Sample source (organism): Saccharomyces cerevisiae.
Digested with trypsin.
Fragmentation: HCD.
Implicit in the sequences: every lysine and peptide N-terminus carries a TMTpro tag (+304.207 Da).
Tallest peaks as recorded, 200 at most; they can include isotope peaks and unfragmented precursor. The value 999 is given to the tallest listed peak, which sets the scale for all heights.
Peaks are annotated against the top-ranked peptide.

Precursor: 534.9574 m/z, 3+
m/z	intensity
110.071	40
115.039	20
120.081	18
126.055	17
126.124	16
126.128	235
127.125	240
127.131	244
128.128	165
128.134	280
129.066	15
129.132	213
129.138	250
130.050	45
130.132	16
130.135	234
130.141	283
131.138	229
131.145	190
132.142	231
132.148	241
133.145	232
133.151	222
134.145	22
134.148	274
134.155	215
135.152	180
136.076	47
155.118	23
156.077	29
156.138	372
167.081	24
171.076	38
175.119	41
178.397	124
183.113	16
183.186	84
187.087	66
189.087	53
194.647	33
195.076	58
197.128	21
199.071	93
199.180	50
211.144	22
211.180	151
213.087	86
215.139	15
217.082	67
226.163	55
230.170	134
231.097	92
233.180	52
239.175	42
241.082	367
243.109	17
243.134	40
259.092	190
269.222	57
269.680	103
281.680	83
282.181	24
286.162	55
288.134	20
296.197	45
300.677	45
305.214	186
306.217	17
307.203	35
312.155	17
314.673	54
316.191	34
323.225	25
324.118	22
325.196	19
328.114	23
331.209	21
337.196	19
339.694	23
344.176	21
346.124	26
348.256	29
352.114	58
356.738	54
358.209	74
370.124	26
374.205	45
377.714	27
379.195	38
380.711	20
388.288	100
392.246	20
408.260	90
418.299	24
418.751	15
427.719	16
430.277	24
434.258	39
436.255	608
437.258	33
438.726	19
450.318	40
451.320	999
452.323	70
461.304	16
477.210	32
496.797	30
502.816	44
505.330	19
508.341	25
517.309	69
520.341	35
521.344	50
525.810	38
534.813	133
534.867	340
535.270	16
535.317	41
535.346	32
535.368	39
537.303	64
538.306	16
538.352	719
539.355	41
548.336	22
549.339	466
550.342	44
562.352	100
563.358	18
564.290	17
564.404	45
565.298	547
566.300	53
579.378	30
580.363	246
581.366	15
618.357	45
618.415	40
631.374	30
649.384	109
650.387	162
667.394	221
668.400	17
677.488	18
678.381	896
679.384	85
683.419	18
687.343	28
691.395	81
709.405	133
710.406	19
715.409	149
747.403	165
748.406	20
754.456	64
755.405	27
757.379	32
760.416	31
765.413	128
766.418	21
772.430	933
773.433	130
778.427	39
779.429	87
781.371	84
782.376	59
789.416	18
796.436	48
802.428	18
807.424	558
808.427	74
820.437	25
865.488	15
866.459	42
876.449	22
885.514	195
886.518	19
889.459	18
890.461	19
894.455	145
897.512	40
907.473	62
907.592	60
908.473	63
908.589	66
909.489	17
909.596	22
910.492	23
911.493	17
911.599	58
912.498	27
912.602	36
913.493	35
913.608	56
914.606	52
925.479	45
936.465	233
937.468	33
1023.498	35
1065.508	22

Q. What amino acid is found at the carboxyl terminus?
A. The residue is lysine (K).

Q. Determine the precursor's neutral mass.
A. Evaluating 3 × (m/z − 1.00728) gives 1601.850 Da.

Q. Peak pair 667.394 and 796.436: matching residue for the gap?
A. Observed 129.042, residue mass 129.043, matched to glutamate (E).

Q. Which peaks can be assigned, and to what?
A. y1 451.32 | y1^2+ 226.16 | y2 538.35 | y2^2+ 269.68 | y3 667.39 | y4 796.44 | y5 925.48 | b1 436.26 | b2 549.34 | b3 678.38 | b4 807.42 | b5 936.47 | b6 1065.51 | y2-H2O 520.34 | y3-H2O 649.38 | y3-H2O^2+ 325.20 | y4-H2O 778.43 | y5-H2O 907.47 | b4-H2O 789.42 | a1 408.26 | a2 521.34 | a3 650.39 | a4 779.43 | a5 908.47 | internal ES-CO 189.09 | internal ES-H2O 199.07 | internal LE-CO 215.14 | internal ES 217.08 | internal EE-CO 231.10 | internal EE-H2O 241.08 | internal LE 243.13 | internal EE 259.09 | internal EES-H2O 328.11 | internal EES 346.12 | whole tag 305.21 | reporter 126.12 | reporter 126.13 | reporter 127.13 | reporter 127.13 | reporter 128.13 | reporter 128.13 | reporter 129.13 | reporter 129.14 | reporter 130.13 | reporter 130.14 | reporter 130.14 | reporter 131.14 | reporter 131.15 | reporter 132.14 | reporter 132.15 | reporter 133.15 | reporter 133.15 | reporter 134.15 | reporter 134.15 | reporter 134.16 | reporter 135.15 | whole tag 13C 306.22 | b1 13C 437.26 | y1 13C 452.32 | y2 13C 539.36 | b2 13C 550.34 | y3 13C 668.40 | b3 13C 679.38 | b4 13C 808.43 | b5 13C 937.47

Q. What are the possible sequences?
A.
1. MLEEEESK | 99%

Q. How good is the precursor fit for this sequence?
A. m/z calculated: 534.9562. Resulting error: +2.2 ppm.

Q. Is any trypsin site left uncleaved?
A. No.